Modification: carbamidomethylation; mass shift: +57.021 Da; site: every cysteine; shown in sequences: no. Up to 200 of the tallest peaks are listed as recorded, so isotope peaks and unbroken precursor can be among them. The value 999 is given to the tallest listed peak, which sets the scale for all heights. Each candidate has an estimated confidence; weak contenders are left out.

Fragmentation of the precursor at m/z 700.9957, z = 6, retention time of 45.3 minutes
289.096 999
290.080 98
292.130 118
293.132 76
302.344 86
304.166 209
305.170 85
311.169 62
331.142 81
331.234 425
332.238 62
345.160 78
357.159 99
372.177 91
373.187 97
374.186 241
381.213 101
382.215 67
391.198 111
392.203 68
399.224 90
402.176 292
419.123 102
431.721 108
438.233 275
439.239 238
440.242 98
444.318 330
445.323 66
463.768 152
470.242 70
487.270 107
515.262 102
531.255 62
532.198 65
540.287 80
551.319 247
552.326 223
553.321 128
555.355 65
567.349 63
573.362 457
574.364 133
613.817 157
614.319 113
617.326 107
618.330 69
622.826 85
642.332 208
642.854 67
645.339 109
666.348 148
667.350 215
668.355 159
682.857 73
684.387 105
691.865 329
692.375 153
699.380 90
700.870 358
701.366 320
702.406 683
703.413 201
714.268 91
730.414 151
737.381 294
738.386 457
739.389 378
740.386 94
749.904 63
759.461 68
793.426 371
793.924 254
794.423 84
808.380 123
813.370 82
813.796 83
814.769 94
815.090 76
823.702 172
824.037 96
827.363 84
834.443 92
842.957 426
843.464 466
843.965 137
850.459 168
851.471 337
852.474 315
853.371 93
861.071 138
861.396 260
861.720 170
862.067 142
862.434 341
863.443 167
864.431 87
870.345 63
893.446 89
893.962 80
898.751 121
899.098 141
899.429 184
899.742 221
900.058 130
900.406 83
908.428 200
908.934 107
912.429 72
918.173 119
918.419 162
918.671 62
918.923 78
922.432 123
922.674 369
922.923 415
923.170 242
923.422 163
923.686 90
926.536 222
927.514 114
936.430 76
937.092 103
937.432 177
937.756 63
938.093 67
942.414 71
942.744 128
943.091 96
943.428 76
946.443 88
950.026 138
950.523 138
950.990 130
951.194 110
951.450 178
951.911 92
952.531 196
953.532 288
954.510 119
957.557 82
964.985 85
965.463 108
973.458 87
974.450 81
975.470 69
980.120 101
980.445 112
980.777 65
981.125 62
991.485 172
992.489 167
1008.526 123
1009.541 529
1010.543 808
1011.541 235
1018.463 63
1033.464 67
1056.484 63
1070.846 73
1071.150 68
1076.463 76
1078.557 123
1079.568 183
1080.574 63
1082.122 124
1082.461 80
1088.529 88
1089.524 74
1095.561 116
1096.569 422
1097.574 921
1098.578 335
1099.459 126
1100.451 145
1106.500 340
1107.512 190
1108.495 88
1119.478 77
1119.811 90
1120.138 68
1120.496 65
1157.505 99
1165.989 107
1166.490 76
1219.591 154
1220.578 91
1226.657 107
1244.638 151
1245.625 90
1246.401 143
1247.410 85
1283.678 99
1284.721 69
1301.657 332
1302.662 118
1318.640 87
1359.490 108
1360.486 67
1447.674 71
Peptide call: GCALLGMECHVCCPDHKDFKPIKEVIDECEEIIAK
Confidence: 90%
Modified residues: only the fixed ones
Molecular formula: C178H286N48O57S6
Calculated monoisotopic mass: 4199.9281 Da
Explained intensity: 17%
Protein match: ornithine carbamoyltransferase (QR46_4600, A0A132NMX2)
Species: Giardia duodenalis
Residues the ladder does not order: G1-A3, G6-E24, C29-E30, I33-K35
Ion assignments:
| m/z | ion |
|---|---|
| 289.096 | b3 |
| 573.362 | y5 |
| 331.234 | y3 |
| 862.434 | y7 |
| 1106.500 | y9 |
| 444.318 | y4 |
| 402.176 | b4 |
| 374.186 | a4 |
| 1107.512 | y9 iso1 |
| 1079.568 | y18-H2O++ |
| 991.485 | y8 |
| 992.489 | y8 iso1 |
| 863.443 | y7 iso1 |
| 1219.591 | y10 |
| 574.364 | y5 iso1 |
| 431.721 | y7++ |
| 487.270 | a5 |
| 684.387 | y6-H2O |
| 515.262 | b5 |
| 973.458 | y8-H2O |
| 1318.640 | y11 |
| 974.450 | y8-NH3 |
| 445.323 | y4 iso1 |
| 555.355 | y5-H2O |
| 332.238 | y3 iso1 |
Another precursor seems to contribute: VGFSGTLADIGFSK/2 at m/z 699.87, with b3 304.166, y3 381.213, b4 391.198, y4 438.233, y5 551.319, y6 666.348, y7 737.381, y11 1095.561

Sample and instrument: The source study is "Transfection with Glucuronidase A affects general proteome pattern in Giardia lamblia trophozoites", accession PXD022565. Sample species: Giardia duodenalis assemblage B. Sample details: strain: WBC6; material: trophozoites; genotype: wild type (untransfected); medium: modified TYI-S-33. The peptides result from digestion with trypsin. Acquired on Q Exactive HF with HCD.